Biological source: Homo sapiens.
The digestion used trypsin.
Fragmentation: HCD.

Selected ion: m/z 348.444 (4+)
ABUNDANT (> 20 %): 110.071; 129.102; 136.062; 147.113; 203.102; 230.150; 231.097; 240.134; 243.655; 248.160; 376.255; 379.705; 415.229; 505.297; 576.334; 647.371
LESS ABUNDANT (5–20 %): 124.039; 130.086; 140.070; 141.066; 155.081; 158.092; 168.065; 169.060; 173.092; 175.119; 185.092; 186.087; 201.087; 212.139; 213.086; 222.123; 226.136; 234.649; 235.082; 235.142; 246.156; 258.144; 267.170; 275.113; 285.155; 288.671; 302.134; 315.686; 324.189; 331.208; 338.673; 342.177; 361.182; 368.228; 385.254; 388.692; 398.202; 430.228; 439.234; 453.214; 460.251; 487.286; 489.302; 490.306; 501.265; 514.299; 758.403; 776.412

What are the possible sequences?
TKQGVTEAAEKTK [near certain]

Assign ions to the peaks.
129.102 is y1-H2O, 130.086 is y1-NH3, 147.113 is y1, 212.139 is b2-H2O, 230.150 is b2, 240.134 is internal GVT-H2O, 248.160 is y2, 258.144 is internal GVT, 285.155 is internal QGV, 288.671 is y5^2, 302.134 is internal TEA, 324.189 is y6^2, 376.255 is y3, 379.705 is y7-H2O^2, 398.202 is b4-NH3, 415.229 is b4, 430.228 is y8-H2O^2, 439.234 is y8^2, 487.286 is y4-H2O, 505.297 is y4, 514.299 is b5, 576.334 is y5, 647.371 is y6, 758.403 is y7-H2O, 776.412 is y7

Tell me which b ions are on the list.
b2, b4 and b5.

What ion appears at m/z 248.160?
Ion y2 is the peak at m/z 248.160: the last 2 residues (TK), charge 1+.

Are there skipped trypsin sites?
2 altogether: after K2 and K11.

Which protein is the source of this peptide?
Beta-synuclein (SNCB, Q16143), residues 22 to 34 (not unique: other genes encoding it, 1).